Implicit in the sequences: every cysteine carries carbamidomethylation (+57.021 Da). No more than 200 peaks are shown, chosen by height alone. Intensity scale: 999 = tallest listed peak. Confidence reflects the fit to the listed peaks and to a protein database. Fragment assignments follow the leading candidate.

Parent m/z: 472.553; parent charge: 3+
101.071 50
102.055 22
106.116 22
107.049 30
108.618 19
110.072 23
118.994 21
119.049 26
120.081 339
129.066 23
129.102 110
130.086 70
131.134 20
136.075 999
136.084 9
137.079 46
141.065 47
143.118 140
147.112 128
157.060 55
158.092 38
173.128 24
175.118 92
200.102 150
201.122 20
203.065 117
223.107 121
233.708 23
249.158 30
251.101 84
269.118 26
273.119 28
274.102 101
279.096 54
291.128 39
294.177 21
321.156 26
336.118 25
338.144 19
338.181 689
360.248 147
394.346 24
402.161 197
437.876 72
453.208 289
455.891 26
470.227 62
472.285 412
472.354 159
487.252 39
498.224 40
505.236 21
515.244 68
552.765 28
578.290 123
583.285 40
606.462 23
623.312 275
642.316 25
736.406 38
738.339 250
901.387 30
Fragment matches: 175.118 = y1 +R, 338.181 = y2 +Y, 453.208 = y3 +D, 623.312 = y5 +GL, 738.339 = y6 +D, 203.065 = b2 +SD, 274.102 = b3 +A, 402.161 = b4 +Q, 515.244 = b5 +I, 158.092 = y1-17, 321.156 = y2-17, 487.252 = a5, 200.102 = internal-AQ, 251.101 = internal-YD-28, 279.096 = internal-YD, 336.118 = internal-YDG, 101.071 = immonium Q, 136.075 = immonium Y, 137.079 = immonium Y isotope
Sequences that fit: {"SDAQIYDGLDYR": "confident, 99%"}
Modifications: none
Formula: C61H90N16O23
Share of listed intensity explained: 57%
Backbone bonds with an ion: 9 of 11
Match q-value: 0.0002
Neutral mass: 1414.637 Da

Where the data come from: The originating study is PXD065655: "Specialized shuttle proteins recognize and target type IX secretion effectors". organism=Flavobacterium johnsoniae. The sample: strain: CJ1827 (streptomycin-resistant derivative of ATCC 17061); material: cell lysate; medium: Casitone Yeast Extract (CYE); extract: anti-GFP co-immunoprecipitation after DSSO cross-linking. Digestion protease: trypsin. MS/MS acquired on Q Exactive Plus. Where isotope peaks gave a fragment's charge, it was converted to its singly charged m/z.